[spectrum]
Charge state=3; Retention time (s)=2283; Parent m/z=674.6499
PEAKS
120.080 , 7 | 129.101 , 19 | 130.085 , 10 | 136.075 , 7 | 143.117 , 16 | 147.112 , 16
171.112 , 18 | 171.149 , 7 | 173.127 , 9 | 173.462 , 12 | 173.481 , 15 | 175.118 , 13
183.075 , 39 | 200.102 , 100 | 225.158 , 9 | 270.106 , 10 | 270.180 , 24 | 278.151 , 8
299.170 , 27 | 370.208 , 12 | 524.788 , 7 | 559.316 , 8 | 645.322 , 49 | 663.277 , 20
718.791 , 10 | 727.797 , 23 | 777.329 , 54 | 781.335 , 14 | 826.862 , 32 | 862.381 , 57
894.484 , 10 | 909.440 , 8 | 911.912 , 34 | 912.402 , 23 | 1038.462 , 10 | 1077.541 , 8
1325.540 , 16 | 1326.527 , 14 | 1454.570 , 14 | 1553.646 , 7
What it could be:
- AQVAVVEGDDEKSSEEAMK (0.99)
Chemical formula: C82H136N22O35S
Monoisotopic mass: 2020.9259 Da
Precursor error: +1.0 ppm
Intensity explained: 74%
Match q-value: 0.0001
Neutral mass: 2020.928 Da
Residues the ladder does not order: A1-Q2, G8-D10, S13-A17
Fragment assignments: b2 200.10 | y16++ 862.38 | y14++ 777.33 | b2-NH3 183.08 | y17++ 911.91 | y15++ 826.86 | b3 299.17 | int. VAV 270.18 | y13++ 727.80 | y12++ 663.28 | y1-H2O 129.10 | int. VA 171.11 | y1 147.11 | y12 1325.54 | int. VA-CO 143.12 | y13 1454.57 | y7 781.34 | b4 370.21 | y13-H2O++ 718.79 | y1-NH3 130.09 | y9 1038.46 | y2 278.15 | y8 909.44 | y14 1553.65

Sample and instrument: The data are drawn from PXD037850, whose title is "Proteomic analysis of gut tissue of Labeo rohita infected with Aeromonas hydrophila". The biological material was derived from Labeo rohita. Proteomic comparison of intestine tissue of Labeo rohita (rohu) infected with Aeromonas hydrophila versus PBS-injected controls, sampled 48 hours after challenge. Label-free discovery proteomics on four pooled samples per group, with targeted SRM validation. Sample details: material: intestine tissue; treatment: vehicle (PBS injection); time: 48 hours post infection. Digested with trypsin. Spectra from Orbitrap Fusion, fragmentation method HCD.